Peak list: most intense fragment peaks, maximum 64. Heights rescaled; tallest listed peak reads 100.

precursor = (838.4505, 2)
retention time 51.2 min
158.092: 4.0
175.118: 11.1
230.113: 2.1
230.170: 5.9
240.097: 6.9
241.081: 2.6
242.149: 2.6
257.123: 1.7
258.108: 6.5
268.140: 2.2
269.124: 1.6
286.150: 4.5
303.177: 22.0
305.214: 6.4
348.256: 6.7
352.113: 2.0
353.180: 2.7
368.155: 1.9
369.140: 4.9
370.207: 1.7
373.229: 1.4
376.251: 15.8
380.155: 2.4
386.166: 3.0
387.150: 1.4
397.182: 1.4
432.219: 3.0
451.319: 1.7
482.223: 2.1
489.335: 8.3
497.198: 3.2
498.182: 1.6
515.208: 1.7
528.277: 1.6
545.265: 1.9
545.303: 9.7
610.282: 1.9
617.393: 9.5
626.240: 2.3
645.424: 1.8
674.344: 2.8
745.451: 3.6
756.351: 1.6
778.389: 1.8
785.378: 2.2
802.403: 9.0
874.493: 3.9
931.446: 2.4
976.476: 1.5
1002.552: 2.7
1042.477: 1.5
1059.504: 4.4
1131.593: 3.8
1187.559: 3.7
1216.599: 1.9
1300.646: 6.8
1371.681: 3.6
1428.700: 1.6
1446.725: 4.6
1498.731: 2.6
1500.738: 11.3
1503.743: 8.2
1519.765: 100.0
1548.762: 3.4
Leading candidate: [TMTpro]-ALQQEQEIEQR
Confidence: 99%
Other contenders: none
PTMs: a TMTpro tag on the N-terminus
Monoisotopic mass: 1674.8862 Da
Mass error: +0.2 ppm
Cleavages seen: 10 of 10
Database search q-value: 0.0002
Precursor neutral mass: 1674.886 Da
Peak assignments: 158.092 y1-NH3; 175.118 y1; 286.150 y2-NH3; 303.177 y2; 305.214 tag ion; 348.256 a1; 368.155 int. QQE-H2O; 369.140 int. EQE-H2O; 370.207 int. LQQ; 376.251 b1; 386.166 int. QQE; 387.150 int. EQE; 432.219 y3; 489.335 b2; 515.208 int. QEQE; 528.277 y4-NH3; 545.303 y4; 617.393 b3; 674.344 y5; 745.451 b4; 785.378 y6-NH3; 802.403 y6; 874.493 b5; 931.446 y7; 1002.552 b6; 1042.477 y8-NH3; 1059.504 y8; 1131.593 b7; 1187.559 y9; 1300.646 y10

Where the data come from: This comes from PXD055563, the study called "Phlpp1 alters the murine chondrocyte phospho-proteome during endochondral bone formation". The biological source of the sample is Mus musculus. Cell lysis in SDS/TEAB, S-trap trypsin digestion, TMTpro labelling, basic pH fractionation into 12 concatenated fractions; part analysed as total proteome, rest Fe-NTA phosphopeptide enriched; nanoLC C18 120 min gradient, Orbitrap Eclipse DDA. Sample details: material: chondrocytes; extract: total protein (unenriched); fraction: 02. Cleaved with trypsin.